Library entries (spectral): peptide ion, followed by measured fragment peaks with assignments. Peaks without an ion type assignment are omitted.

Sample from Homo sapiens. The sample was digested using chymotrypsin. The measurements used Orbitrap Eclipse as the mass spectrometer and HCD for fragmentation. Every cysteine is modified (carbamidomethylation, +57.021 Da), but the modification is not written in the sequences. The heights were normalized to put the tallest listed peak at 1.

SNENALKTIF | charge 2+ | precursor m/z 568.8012
120.080|0.784 imm(F),
166.086|1.000 y1,
185.055|0.286 b2-NH3,
202.082|0.560 b2,
314.098|0.181 b3-NH3,
331.125|0.176 b3,
428.143|0.109 b4-NH3,
499.182|0.150 b5-NH3,
508.316|0.252 y4,
516.208|0.204 b5,
612.260|0.118 b6-NH3,
621.400|0.131 y5,
757.384|0.135 b7,
840.424|0.419 b8-H2O,
841.416|0.315 b8-NH3,
858.436|0.759 b8,
935.520|0.123 y8,
953.503|0.143 b9-H2O,
971.526|0.134 b9
Confidence in the match: very strong, 99%

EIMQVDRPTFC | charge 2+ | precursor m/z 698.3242
120.081|0.364 imm(F),
133.043|0.163 imm(C(cam)),
179.048|0.313 y1,
215.139|0.932 a2,
243.135|0.363 b2,
326.117|0.139 y2,
356.163|0.171 b3-H2O,
680.323|0.315 y5,
795.350|0.707 y6,
872.433|0.174 b7,
894.415|1.000 y7,
1005.454|0.243 y8-NH3,
1022.477|0.703 y8,
1153.515|0.703 y9
Confidence in the match: very strong, 99%